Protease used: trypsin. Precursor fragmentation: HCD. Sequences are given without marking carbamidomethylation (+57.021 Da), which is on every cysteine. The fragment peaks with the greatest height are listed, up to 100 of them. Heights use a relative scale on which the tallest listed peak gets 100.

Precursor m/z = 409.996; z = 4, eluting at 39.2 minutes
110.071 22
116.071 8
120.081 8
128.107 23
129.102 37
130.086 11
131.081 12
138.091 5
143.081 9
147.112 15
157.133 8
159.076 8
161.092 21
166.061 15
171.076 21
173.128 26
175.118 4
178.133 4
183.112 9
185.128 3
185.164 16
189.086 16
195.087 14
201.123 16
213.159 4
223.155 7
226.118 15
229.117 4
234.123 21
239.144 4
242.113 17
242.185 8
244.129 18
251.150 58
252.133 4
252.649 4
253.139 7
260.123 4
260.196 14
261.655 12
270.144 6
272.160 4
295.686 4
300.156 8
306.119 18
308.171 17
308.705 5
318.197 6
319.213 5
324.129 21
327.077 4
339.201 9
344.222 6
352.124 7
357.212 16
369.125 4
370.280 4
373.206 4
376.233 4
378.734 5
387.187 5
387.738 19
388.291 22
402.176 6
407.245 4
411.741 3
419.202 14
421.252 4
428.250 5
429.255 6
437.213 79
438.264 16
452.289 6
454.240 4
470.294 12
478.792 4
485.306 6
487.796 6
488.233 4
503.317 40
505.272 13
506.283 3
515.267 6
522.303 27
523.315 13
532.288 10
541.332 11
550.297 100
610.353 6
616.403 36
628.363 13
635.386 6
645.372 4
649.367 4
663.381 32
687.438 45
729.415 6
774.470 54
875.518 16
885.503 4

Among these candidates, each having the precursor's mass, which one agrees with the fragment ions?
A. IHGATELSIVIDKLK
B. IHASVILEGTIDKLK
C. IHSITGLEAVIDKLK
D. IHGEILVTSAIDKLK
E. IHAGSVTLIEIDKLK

The answer is D. Ion types: b and y; matched: 8 for A, 9 for B, 7 for C, 18 for D and 7 for E.

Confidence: very strong
Explained peaks:
| m/z | ion |
|---|---|
| 147.112 | y1 |
| 260.196 | y2 |
| 388.291 | y3 |
| 503.317 | y4 |
| 616.403 | y5 |
| 308.705 | y5++ |
| 687.438 | y6 |
| 344.222 | y6++ |
| 774.470 | y7 |
| 387.738 | y7++ |
| 875.518 | y8 |
| 438.264 | y8++ |
| 487.796 | y9++ |
| 251.150 | b2 |
| 308.171 | b3 |
| 437.213 | b4 |
| 550.297 | b5 |
| 663.381 | b6 |
| 129.102 | y1-H2O |
| 130.086 | y1-NH3 |
| 242.185 | y2-H2O |
| 370.280 | y3-H2O |
| 485.306 | y4-H2O |
| 378.734 | y7-H2O++ |
| 429.255 | y8-H2O++ |
| 478.792 | y9-H2O++ |
| 419.202 | b4-H2O |
| 532.288 | b5-H2O |
| 645.372 | b6-H2O |
| 223.155 | a2 |
| 522.303 | a5 |
| 635.386 | a6 |
| 131.081 | int SA-CO |
| 157.133 | int AI-CO |
| 159.076 | int SA |
| 161.092 | int TS-CO |
| 171.076 | int TS-H2O |
| 173.128 | int VT-CO |
| 183.112 | int VT-H2O |
| 185.128 | int AI |
| 185.164 | int LV-CO |
| 189.086 | int TS |
| 195.087 | int HG |
| 201.123 | int VT |
| 213.159 | int LV |
| 229.117 | int ID |
| 242.113 | int TSA-H2O |
| 244.129 | int DK |
| 260.123 | int TSA |
| 272.160 | int SAI |
| 300.156 | int GEI |
| 306.119 | int HGE-H2O |
| 324.129 | int HGE |
| 357.212 | int IDK |
| 373.206 | int TSAI |
| 387.187 | int SAID |
| 428.250 | int AIDK |
| 470.294 | int IDKL |
| 110.071 | Imm-H |